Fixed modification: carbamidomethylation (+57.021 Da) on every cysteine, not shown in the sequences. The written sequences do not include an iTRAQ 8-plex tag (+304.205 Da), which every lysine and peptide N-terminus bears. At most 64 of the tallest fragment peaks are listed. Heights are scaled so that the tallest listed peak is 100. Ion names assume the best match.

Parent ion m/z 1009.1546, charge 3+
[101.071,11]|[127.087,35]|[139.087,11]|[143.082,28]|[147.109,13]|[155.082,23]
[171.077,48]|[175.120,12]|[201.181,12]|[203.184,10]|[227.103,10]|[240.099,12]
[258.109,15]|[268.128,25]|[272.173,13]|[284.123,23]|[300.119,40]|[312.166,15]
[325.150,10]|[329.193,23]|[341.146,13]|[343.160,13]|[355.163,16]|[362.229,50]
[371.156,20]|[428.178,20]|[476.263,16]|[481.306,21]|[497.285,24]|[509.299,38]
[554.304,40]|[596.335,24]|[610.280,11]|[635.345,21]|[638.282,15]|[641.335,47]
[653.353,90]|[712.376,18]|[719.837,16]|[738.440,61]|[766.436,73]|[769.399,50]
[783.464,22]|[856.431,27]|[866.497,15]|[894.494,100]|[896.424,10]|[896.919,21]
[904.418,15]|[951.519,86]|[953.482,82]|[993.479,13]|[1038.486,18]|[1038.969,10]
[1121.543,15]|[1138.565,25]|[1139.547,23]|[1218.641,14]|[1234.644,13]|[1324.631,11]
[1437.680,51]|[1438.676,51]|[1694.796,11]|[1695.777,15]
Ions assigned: y1 at 175.120, y2 at 272.173, y3 at 329.193, y5 at 497.285, y6 at 554.304, y7 at 641.335, y8 at 712.376, y9 at 769.399, y10 at 856.431, y11 at 953.482, y13 at 1138.565, y15 at 1324.631, y16 at 1437.680, y19 at 1694.796, y20^2 at 904.418, b1 at 362.229, b2 at 509.299, b3 at 596.335, b4 at 653.353, b5 at 766.436, b6 at 894.494, b7 at 951.519, b10 at 1218.641, y3-17 at 312.166, y12-17 at 993.479, y13-17 at 1121.543, b4-18 at 635.345, a2 at 481.306, internal-GP-28 at 127.087, internal-P(+15.99)G-28 at 143.082, internal-GP at 155.082, internal-P(+15.99)G at 171.077, internal-P(+15.99)P(+15.99) at 227.103, internal-EQ-18 at 240.099, internal-EQ at 258.109, internal-GPP(+15.99) at 268.128, internal-P(+15.99)GP(+15.99) at 284.123, internal-P(+15.99)GE at 300.119, internal-GPP(+15.99)G at 325.150, internal-GP(+15.99)P(+15.99)G at 341.146, internal-P(+15.99)P(+15.99)GS at 371.156, internal-P(+15.99)GEQ at 428.178, imm. Q at 101.071, y16 M+1 at 1438.676
Matches:
- GFSGLQGPP(+15.99)GP(+15.99)P(+15.99)GSP(+15.99)GEQGPSGASGPAGPR: low
- GFSGLQGP(+15.99)P(+15.99)GPP(+15.99)GSP(+15.99)GEQGPSGASGPAGPR: very low
Observed mass: 3024.442 Da

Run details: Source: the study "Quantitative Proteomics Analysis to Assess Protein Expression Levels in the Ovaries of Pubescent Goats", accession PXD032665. Origin (species): Capra hircus. Sample details: strain: Anhui white goat; material: ovary; itraq mix: prepubertal and pubertal ovaries. Digestion: trypsin. Which instrument? Q Exactive HF.